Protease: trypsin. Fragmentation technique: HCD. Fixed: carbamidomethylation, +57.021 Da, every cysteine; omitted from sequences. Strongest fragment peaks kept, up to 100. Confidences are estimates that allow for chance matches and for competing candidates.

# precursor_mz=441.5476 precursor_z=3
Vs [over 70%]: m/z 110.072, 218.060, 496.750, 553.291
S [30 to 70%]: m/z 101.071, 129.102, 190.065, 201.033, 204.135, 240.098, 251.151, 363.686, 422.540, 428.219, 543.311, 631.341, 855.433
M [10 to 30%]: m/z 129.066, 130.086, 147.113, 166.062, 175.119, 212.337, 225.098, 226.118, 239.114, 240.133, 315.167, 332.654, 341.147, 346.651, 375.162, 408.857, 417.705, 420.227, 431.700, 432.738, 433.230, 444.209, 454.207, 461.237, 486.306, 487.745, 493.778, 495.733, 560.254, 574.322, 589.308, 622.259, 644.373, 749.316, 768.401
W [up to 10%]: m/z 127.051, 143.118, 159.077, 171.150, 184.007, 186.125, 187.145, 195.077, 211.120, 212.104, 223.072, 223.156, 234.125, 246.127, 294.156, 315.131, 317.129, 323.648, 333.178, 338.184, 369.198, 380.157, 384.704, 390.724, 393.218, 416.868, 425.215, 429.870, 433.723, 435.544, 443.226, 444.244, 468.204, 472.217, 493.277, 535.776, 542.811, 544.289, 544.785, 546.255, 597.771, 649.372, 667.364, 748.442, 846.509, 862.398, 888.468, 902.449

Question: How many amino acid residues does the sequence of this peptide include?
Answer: 12 residues.

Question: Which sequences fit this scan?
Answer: GCLHSHGLQEGK - secure, 99%

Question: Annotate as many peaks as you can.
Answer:
  101.07 imm(Q)
  110.07 imm(H)
  129.10 y1-H2O+
  130.09 y1-NH3+
  147.11 y1+
  186.13 y2-H2O+
  190.07 a2+
  204.14 y2+
  218.06 b2+
  223.16 int(LH-CO)
  225.10 int(HS)
  251.15 int(LH)
  315.13 int(QEG)
  315.17 y3-H2O+
  333.18 y3+
  338.18 int(LHS)
  346.65 b6++
  369.20 y10+++
  375.16 b7++
  384.70 y7++
  422.54 y11+++
  428.22 y8++
  431.70 b8++
  435.54 parent-H2O+++
  443.23 y4-H2O+
  444.21 y4-NH3+
  461.24 y4+
  468.20 b4+
  487.75 y9-H2O++
  495.73 b9++
  496.75 y9++
  544.29 y10-H2O++
  544.79 y10-H2O++ 13C
  553.29 y10++
  560.25 b10++
  574.32 y5+
  631.34 y6+
  749.32 b7+
  768.40 y7+
  855.43 y8+
  862.40 b8+